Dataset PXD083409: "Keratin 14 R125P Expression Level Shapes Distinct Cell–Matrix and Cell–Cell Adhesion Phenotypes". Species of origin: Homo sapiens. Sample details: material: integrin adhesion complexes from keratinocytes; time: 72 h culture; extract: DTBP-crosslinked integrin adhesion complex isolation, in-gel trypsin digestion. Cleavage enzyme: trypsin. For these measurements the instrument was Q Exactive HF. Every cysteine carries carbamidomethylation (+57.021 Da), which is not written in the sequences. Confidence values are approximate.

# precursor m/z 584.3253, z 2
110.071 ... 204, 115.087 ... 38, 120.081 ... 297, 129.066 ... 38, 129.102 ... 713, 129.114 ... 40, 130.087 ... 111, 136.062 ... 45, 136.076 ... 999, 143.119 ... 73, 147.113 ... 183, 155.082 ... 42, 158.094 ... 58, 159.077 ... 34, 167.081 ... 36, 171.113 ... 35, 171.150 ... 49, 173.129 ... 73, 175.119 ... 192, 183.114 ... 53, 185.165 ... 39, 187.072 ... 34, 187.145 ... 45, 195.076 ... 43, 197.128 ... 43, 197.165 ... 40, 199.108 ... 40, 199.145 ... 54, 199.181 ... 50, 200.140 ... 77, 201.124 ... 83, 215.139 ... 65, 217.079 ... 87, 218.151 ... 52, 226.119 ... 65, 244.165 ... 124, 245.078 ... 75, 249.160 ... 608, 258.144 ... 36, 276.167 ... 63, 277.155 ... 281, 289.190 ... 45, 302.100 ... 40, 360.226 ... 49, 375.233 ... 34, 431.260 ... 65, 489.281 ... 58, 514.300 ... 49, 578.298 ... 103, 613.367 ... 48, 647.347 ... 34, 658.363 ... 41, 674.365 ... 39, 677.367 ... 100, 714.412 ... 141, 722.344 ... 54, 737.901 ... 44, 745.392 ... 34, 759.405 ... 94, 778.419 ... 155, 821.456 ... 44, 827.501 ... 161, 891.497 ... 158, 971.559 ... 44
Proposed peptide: YLLTVM[Oxidation]AAAAK
ID confidence: 99%
PTMs: oxidation on M6; Molecular formula: C53H90N12O15S; Calculated mass: 1166.6369 Da; Error: -0.8 ppm; Matched intensity: 62%; Cleavages seen: 9 of 10; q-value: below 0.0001; Source protein: A disintegrin and metalloproteinase with thrombospondin motifs 4 (ADAMTS4, O75173); Protein positions: 241-251; Taxon: Homo sapiens; Precursor neutral mass: 1166.636 Da; Residues whose order the peaks leave open: Y1-L2
Fragment matches: 129.102 [y1-H2O]; 130.087 [y1-NH3]; 136.076 [Y immonium]; 147.113 [y1]; 187.145 [internal-LT-CO]; 197.128 [internal-LT-H2O]; 200.140 [y2-H2O]; 201.124 [y2-NH3]; 215.139 [internal-LT]; 218.151 [y2]; 249.160 [a2]; 277.155 [b2]; 289.190 [y3]; 360.226 [y4]; 431.260 [y5]; 514.300 [y6-CH4SO]; 578.298 [y6]; 613.367 [y7-CH4SO]; 677.367 [y7]; 714.412 [y8-CH4SO]; 778.419 [y8]; 827.501 [y9-CH4SO]; 891.497 [y9]